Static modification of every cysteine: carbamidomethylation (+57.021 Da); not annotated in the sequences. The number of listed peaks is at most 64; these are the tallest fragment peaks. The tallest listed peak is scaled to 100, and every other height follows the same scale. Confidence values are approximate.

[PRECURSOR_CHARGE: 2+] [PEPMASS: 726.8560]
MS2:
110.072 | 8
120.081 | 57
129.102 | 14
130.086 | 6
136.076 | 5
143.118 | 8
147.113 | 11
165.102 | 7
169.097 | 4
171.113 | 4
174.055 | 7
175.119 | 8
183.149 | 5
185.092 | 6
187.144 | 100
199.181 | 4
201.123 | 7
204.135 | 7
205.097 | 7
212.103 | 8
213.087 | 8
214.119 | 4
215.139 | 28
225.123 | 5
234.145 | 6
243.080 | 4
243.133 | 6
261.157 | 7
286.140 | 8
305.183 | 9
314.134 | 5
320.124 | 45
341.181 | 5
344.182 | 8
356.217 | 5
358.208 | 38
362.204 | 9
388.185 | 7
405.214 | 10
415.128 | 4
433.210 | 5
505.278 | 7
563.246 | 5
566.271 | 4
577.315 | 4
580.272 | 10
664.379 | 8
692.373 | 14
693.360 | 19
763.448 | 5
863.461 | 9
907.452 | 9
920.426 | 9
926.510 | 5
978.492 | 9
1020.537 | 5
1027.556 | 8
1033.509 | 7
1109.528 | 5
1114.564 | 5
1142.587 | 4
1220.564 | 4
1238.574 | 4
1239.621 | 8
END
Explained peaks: y1 +K 147.113; y2 +S 234.145; y3 +A 305.183; y4 +G 362.204; y5 +W[Dioxidation] 580.272; y6 +L 693.360; y8 +GL 863.461; y9 +D 978.492; y10 +M 1109.528; y11 +E 1238.574; b2 +TI 215.139; b3 +E 344.182; y1-18 129.102; y1-17 130.086; y5-17 563.246; y11-18 1220.564; a2 187.144; int(DGL) 286.140
Leading candidate: TIEMDGLLW[Dioxidation]GASK (very likely, 90%)
Elemental formula: C63H101N15O22S
Calculated monoisotopic mass: 1451.6966 Da
Explained intensity: 39%
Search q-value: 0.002
Protein: Elongation factor 1-beta' (LOC118271654, A0A2H1WH12)
Position in protein: 162-174

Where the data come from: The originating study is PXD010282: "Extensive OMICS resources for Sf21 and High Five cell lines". The study's record names Spodoptera frugiperda and Trichoplusia ni. Conditions of this sample: strain: Sf21; material: cells; extract: tryptic peptides, high pH reversed-phase prefractionated; method: MaxQuant Andromeda peak list, HCD FTMS. Protease: trypsin. Multiply charged fragments may be listed at their singly charged m/z, since the data were charge-deconvoluted.